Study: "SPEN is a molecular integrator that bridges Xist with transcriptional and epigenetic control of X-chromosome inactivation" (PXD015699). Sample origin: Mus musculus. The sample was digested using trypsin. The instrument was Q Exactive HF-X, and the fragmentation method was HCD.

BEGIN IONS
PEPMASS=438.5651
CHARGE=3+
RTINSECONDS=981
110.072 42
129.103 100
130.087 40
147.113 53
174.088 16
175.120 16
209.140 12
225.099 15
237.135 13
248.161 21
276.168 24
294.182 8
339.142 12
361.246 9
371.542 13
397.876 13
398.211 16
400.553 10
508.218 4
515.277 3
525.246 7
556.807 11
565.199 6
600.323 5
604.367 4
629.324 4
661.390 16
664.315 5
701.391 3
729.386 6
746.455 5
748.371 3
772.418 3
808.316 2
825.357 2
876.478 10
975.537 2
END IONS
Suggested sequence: NSHVSQGDKITK
Assignment confidence: 99%
Calculated monoisotopic mass: 1312.6735 Da; Mass error: -0.0 ppm; Explained intensity: 79%; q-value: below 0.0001; Taxon: Mus musculus; Measured neutral mass: 1312.673 Da; Residues the ladder does not order: none
What each peak is: 110.07 Imm-H; 129.10 y(1)-H2O+; 130.09 y(1)-NH3+; 147.11 y(1)+; 174.09 a(2)+; 209.14 int(HV-CO); 225.10 int(SH); 237.14 int(HV); 248.16 y(2)+; 339.14 b(3)+; 361.25 y(3)+; 371.54 y(10)+++; 400.55 y(11)+++; 508.22 b(5)-NH3+; 525.25 b(5)+; 556.81 y(10)++; 600.32 y(11)++; 604.37 y(5)+; 661.39 y(6)+; 772.42 y(7)-NH3+; 808.32 b(8)-NH3+; 825.36 b(8)+; 876.48 y(8)+; 975.54 y(9)+